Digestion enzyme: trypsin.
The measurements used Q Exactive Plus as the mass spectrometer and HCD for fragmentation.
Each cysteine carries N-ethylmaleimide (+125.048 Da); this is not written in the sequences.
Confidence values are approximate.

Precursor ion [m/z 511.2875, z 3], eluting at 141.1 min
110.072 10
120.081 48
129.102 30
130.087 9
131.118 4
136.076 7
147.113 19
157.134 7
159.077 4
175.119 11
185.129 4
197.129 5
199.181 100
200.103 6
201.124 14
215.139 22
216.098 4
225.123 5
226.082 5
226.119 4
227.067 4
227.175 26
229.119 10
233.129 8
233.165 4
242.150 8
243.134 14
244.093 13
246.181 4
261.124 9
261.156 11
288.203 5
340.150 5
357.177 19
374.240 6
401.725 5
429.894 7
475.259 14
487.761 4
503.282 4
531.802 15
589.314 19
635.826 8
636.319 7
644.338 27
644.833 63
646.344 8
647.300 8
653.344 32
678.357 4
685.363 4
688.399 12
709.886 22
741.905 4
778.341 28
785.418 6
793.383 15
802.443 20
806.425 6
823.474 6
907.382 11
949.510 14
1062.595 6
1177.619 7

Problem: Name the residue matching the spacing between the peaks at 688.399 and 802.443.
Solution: The observed gap, 114.044, agrees with the residue mass of asparagine (N), 114.043.

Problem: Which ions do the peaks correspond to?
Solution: 147.113 is y1+ +K, 261.156 is y2+ +N, 374.240 is y3+ +L, 503.282 is y4+ +E, 688.399 is y6+ +GK, 802.443 is y7+ +N, 401.725 is y7++, 949.510 is y8+ +F, 475.259 is y8++, 1062.595 is y9+ +L, 531.802 is y9++, 1177.619 is y10+ +D, 589.314 is y10++, 653.344 is y11++ +Q, 709.886 is y12++ +L, 227.175 is b2+ +LL, 129.102 is y1-H2O+, 130.087 is y1-NH3+, 785.418 is y7-NH3+, 644.338 is y11-H2O++, 644.833 is y11-NH3++, 199.181 is a2+, 201.124 is internal DL-CO, 215.139 is internal EL-CO, 216.098 is internal QD-CO, 225.123 is internal EL-H2O, 229.119 is internal DL, 242.150 is internal LQ, 243.134 is internal EL, 244.093 is internal QD, 357.177 is internal LQD, 120.081 is imm(F)

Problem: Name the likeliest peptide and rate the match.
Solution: LLQDLFNGKELNK, confident, 99%

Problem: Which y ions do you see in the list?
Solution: y1, y2, y3, y4, y6, y7, y8, y9, y10, y11 and y12.

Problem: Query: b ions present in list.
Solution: b2.

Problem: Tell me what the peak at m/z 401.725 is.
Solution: The ion at m/z 401.725 is y7++, corresponding to the last 7 residues (NGKELNK), charge 2+.